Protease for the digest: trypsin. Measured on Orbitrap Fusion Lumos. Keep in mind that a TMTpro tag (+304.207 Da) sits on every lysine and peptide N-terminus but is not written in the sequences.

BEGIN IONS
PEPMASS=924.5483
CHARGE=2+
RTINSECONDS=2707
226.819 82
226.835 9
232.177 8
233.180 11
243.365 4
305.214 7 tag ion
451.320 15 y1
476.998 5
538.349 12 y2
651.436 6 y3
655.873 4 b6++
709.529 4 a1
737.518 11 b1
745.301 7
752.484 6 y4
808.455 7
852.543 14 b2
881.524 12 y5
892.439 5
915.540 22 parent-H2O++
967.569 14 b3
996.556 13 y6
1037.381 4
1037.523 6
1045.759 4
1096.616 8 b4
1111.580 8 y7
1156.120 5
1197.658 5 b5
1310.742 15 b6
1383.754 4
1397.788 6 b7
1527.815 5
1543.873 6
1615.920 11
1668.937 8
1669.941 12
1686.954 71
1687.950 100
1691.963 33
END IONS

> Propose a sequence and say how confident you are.
1. KDDETLSK [firm, 99%]